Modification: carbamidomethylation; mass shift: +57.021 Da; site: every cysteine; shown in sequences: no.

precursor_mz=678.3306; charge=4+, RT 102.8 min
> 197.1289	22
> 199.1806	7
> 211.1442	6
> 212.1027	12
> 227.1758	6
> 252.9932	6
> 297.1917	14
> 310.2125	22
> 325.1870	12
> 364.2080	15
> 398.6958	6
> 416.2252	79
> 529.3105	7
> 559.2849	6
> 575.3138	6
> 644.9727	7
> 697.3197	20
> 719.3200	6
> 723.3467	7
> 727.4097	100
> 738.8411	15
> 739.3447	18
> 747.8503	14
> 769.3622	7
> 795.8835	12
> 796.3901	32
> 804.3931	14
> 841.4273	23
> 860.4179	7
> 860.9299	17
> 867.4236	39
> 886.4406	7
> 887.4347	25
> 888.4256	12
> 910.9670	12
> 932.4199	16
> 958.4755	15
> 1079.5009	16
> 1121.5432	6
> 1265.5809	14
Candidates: {"HHQFFVAPDWPGGIYACPTIPGSR": "99%"}
Chemical formula: C126H176N34O32S
Calculated mass: 2709.2911 Da
Precursor mass error: +0.8 ppm
Share of listed intensity explained: 65%
Bonds covered: 12 of 23
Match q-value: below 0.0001
From protein: sphinganine-1-phosphate aldolase (NEMVEDRAFT_v1g159899, A7RKY4)
Protein positions: 394-417
Neutral mass: 2709.293 Da
Fragment matches:
* 727.4097 = y7
* 416.2252 = y4
* 867.4236 = b7
* 796.3901 = b6
* 887.4347 = y8
* 697.3197 = b5
* 739.3447 = b13²⁺+i
* 1079.5009 = b9
* 738.8411 = b13²⁺
* 364.2080 = y7²⁺
* 958.4755 = y9
* 1265.5809 = b10
* 325.1870 = PGGI internal
* 212.1027 = PGG internal
* 529.3105 = y5
* 398.6958 = b6²⁺
* 1121.5432 = y10
* 559.2849 = PGGIYA internal
* 211.1442 = IP internal

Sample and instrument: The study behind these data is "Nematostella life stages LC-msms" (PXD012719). This sample is of Nematostella vectensis origin. The protease here was trypsin. Spectra were acquired by HCD fragmentation; the instrument was Q Exactive.